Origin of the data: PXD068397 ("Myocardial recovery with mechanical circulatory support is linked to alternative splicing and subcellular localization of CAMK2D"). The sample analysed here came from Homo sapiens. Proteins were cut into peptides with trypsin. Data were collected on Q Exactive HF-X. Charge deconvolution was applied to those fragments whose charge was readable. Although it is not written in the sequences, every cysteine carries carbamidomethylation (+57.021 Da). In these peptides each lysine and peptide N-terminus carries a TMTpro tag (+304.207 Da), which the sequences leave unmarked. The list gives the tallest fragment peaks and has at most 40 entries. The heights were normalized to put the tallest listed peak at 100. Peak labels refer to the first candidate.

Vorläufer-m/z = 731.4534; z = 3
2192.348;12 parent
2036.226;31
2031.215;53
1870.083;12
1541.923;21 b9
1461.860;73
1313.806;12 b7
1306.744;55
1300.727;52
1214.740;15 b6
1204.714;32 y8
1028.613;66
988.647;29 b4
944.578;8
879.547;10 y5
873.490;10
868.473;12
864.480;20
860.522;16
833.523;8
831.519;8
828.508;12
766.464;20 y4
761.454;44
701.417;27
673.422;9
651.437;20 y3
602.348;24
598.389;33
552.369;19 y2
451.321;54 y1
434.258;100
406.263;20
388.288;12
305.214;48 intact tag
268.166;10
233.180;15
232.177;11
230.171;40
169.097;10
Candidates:
* PPGKPEVIDVTK | confident, 99%
Modified residues: only the fixed ones
Calculated mass: 2191.3398 Da
Precursor mass error: -0.6 ppm
Explained intensity: 27%
Protein match: Titin (TTN, Q8WZ42)
Position in protein: 20119-20130
Peptide ends: one end was not made by the enzyme
Residues the ladder does not order: P1-K4, P5-E6